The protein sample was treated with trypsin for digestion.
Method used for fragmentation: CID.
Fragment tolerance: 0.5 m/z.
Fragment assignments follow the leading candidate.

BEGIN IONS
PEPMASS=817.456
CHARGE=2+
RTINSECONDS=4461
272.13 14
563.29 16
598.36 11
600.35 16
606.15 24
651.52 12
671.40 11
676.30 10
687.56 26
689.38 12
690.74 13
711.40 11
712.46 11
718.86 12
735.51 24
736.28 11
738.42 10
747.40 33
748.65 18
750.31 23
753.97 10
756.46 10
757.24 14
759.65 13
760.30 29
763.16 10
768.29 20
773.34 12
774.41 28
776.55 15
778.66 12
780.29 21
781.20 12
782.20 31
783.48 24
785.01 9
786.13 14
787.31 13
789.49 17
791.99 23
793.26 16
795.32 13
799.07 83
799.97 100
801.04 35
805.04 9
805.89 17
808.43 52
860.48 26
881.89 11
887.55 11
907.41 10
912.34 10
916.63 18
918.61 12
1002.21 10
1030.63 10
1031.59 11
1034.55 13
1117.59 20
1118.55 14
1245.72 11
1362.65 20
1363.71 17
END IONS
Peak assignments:
mz,ion
808.43,prec-H2O(2+)
747.40,y6
774.41,b8
860.48,y7
687.56,y13(2+)
1362.65,b13
1117.59,y10 or b11-H2O
1363.71,b13 isotope
600.35,y5
272.13,y2
1034.55,b10
887.55,b9
1245.72,y12
756.46,b8-H2O
1030.63,y9
Top hit: FLQGASGLLFTNLPR (confidence 99%)
PTMs: none
Calculated mass: 1632.8988 Da
Share of listed intensity explained: 26%